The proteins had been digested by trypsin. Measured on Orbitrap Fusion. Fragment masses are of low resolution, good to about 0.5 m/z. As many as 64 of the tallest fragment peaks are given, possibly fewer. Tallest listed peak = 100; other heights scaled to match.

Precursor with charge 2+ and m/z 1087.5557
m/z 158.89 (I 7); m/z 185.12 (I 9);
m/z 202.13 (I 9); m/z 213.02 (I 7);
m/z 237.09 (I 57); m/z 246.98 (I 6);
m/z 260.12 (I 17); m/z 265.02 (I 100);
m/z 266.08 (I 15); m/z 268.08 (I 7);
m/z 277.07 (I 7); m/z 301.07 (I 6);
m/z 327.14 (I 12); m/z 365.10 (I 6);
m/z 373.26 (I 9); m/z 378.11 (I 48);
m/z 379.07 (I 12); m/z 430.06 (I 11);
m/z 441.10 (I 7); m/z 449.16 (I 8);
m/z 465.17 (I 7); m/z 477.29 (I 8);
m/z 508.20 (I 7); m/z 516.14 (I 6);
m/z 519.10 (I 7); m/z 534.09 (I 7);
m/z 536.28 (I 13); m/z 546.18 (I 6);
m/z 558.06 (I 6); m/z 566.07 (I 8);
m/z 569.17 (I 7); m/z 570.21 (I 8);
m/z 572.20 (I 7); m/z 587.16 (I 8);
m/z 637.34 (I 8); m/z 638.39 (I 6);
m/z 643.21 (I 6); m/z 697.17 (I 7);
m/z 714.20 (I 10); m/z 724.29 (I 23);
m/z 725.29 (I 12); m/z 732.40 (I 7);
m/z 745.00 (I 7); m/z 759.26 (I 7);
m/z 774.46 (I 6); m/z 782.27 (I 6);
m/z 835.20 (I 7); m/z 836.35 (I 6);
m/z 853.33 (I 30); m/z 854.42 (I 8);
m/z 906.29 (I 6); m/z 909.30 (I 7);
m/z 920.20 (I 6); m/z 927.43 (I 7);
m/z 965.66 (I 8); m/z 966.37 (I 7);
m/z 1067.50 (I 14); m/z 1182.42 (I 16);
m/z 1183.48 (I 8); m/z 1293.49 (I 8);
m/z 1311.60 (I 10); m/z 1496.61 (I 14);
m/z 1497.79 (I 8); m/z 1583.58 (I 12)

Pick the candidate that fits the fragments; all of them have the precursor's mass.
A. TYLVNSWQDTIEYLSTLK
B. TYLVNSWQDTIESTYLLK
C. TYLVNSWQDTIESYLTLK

Answer: B, TYLVNSWQDTIESTYLLK. Ion matches (b and y): 12 for A, 15 for B and 13 for C.

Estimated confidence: almost certain
Annotation: 265.02 = b2 | 237.09 = a2 | 378.11 = b3 | 853.33 = y7 | 724.29 = y6 | 260.12 = y2 | 1182.42 = y10 | 1496.61 = y12 | 1067.50 = y9 | 536.28 = y4 | 379.07 = b3 13C | 725.29 = y6 13C | 1583.58 = y13 | 373.26 = y3 | 1293.49 = y11-NH3 or a11 | 854.42 = y7 13C | 449.16 = a4 | 1183.48 = y10 13C | 1497.79 = y12 13C | 477.29 = b4 | 637.34 = y5 | 966.37 = y8 | 158.89 = immonium W | 246.98 = b2-H2O